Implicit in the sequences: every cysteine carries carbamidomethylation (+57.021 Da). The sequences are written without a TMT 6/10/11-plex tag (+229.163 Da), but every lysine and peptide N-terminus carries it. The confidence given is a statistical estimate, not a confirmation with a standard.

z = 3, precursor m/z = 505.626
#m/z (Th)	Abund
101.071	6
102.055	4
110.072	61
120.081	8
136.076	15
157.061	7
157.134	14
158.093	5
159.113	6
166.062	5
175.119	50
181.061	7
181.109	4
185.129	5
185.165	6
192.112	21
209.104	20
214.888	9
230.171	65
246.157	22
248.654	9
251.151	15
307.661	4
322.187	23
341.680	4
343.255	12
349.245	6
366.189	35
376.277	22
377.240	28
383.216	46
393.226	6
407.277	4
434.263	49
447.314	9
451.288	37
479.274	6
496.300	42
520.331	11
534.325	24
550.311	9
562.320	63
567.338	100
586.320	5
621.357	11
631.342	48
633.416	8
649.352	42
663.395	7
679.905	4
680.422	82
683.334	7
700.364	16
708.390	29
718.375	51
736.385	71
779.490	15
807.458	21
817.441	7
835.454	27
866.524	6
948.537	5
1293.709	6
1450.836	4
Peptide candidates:
  FGQSSVLAIHAR | secure
Modified residues: only the fixed ones
Monoisotopic mass: 1513.8568 Da
Cleavages seen: 11 of 11
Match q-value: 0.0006
Measured neutral mass: 1513.856 Da
Residues whose order the peaks leave open: none
What each peak is: y1 +R = 175.119 | y2 +A = 246.157 | y3 +H = 383.216 | y3^2+ = 192.112 | y4 +I = 496.300 | y4^2+ = 248.654 | y5 +A = 567.338 | y6 +L = 680.422 | y7 +V = 779.490 | y8 +S = 866.524 | b1 +F = 377.240 | b2 +G = 434.263 | b3 +Q = 562.320 | b4 +S = 649.352 | b5 +S = 736.385 | b6 +V = 835.454 | b7 +L = 948.537 | y1-17 = 158.093 | y3-17 = 366.189 | y4-17 = 479.274 | y5-17 = 550.311 | y6-17 = 663.395 | b4-18 = 631.342 | b5-18 = 718.375 | b6-18 = 817.441 | a1 = 349.245 | a3 = 534.325 | a4 = 621.357 | a5 = 708.390 | a6 = 807.458 | internal LA-28 = 157.134 | internal HA-28 = 181.109 | internal LA = 185.129 | internal HA = 209.104 | internal IH = 251.151 | internal AIH = 322.187 | internal AIHA = 393.226 | Imm-Q = 101.071 | Imm-H = 110.072 | Imm-F = 120.081 | intact tag = 230.171

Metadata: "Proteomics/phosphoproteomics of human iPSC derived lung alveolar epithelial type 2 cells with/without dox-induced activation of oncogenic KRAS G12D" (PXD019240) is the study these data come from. Organism(s): Homo sapiens. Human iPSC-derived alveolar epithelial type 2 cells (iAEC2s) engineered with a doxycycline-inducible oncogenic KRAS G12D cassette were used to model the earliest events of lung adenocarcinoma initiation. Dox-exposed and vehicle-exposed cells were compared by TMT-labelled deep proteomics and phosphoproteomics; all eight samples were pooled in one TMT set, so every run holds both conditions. The sample was digested using trypsin. Acquired on Q Exactive HF-X. Where isotope peaks gave a fragment's charge, it was converted to its singly charged m/z.